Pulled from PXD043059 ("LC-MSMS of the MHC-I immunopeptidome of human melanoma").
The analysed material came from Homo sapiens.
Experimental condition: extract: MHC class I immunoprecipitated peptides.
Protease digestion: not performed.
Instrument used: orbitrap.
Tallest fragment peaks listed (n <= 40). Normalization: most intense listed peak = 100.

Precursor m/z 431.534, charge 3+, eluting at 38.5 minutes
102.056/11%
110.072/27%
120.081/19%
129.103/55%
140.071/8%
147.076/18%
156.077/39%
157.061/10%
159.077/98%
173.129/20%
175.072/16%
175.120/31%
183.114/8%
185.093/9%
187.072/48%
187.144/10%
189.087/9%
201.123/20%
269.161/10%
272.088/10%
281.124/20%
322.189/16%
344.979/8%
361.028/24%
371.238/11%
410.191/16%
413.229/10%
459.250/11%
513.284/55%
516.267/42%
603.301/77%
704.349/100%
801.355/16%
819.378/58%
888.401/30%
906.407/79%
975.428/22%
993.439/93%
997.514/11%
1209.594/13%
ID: DALSSDTSGHFR
Confidence in the match: 0.99
Modified residues: none; Molecular formula: C53H81N17O21; Observed mass: 1291.580 Da
Peak identities: 110.072 [imm H], 120.081 [imm F], 147.076 [int. SS-CO], 157.061 [int. SS-H2O], 159.077 [a2], 173.129 [int. LS-CO], 175.072 [int. SS], 175.120 [y1], 183.114 [int. LS-H2O], 187.072 [b2], 189.087 [int. TS], 201.123 [int. LS], 322.189 [y2], 410.191 [y7²⁺], 459.250 [y3], 516.267 [y4], 603.301 [y5], 704.349 [y6], 819.378 [y7], 888.401 [y8-H2O], 906.407 [y8], 975.428 [y9-H2O], 993.439 [y9]